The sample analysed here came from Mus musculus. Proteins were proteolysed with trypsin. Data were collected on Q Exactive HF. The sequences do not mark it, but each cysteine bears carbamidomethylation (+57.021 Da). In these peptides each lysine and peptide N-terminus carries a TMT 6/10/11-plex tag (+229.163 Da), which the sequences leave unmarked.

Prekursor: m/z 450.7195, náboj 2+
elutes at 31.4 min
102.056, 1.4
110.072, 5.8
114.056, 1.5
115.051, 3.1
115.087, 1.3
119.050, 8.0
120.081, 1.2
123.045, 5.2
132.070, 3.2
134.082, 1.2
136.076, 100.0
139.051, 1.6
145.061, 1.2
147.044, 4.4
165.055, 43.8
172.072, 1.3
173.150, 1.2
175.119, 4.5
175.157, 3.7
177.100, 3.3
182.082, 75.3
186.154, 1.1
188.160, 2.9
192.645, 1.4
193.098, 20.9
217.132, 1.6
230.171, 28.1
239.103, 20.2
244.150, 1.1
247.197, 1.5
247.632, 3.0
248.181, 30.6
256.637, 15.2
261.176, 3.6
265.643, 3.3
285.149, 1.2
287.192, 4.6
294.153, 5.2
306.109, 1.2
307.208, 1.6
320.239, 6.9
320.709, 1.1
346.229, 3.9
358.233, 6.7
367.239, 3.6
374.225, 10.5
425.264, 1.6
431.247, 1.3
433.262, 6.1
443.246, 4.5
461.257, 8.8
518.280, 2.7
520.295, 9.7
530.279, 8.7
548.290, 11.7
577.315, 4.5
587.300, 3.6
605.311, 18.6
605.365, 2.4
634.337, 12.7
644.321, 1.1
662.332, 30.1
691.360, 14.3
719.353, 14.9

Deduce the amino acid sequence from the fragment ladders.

The precursor is at m/z 450.7195, its charge is 2+, and its neutral mass is 899.424 Da.

b ions in order from the N-terminus, measured from a proton (1.007):
b1 287.192: +286.185 = G with the terminal +229.16
b2 374.225: +87.033 = S
b3 461.257: +87.032 = S
b4 548.290: +87.033 = S
b5 605.311: +57.021 = G
b6 662.332: +57.021 = G
b7 719.353: +57.021 = G
Subtracting water and the last b ion from MH+: 163.07 = Y

The match is the peptide GSSSGGGY. Its calculated mass is 899.419 Da.

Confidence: 99%
Explained peaks: 136.08 -> imm. Y, 182.08 -> y1, 662.33 -> b6, 230.17 -> tag ion, 239.10 -> y2, 605.31 -> b5, 719.35 -> b7, 691.36 -> a7, 634.34 -> a6, 548.29 -> b4, 374.23 -> b2, 520.30 -> a4, 461.26 -> b3, 530.28 -> b4-H2O, 433.26 -> a3, 287.19 -> b1, 443.25 -> b3-H2O, 577.32 -> a5, 346.23 -> a2, 587.30 -> b5-H2O, 115.05 -> internal GG, 172.07 -> internal GGG, 145.06 -> internal SG, 644.32 -> b6-H2O